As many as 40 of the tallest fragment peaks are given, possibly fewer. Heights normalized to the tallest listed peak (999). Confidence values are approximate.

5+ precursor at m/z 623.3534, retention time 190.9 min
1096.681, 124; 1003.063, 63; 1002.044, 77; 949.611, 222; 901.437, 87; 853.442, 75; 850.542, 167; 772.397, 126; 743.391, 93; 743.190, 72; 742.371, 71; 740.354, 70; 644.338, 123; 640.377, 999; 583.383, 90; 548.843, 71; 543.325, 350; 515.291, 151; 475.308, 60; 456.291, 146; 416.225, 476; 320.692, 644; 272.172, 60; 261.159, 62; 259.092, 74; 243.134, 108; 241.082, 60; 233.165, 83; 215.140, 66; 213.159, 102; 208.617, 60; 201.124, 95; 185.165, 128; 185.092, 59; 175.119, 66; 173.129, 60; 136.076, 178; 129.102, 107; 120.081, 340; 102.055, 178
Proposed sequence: VLEKLPGLVFLYMEKNQLEEVPSALPR
Estimated probability: 90%
Mods: none
Theoretical neutral mass: 3111.7042 Da
Explained intensity: 71%
Cleavages seen: 10 of 26
Organism: Homo sapiens
Neutral mass: 3111.731 Da
Ion assignments:
imm E 102.055
imm F 120.081
imm Y 136.076
y1 175.119
int(PS) 185.092
a2 185.165
b2 213.159
int(LE-CO) 215.140
int(FL-CO) 233.165
int(EE-H2O) 241.082
int(LE) 243.134
int(EE) 259.092
int(FL) 261.159
y2 272.172
y6 2+ 320.692
y4 456.291
b9 2+ 475.308
y5 543.325
b10 2+ 548.843
b5 583.383
y6 640.377
b8 850.542
b9 949.611
b10 1096.681

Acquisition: The sample was taken from Homo sapiens. Conditions of this sample: material: prostate tissue, FFPE radical prostatectomy; extract: whole cell protein extract, FASP digest; method: super-SILAC spike-in, SAX fractionation, Q Exactive. Digestion protease: trypsin. Ions fragmented via HCD.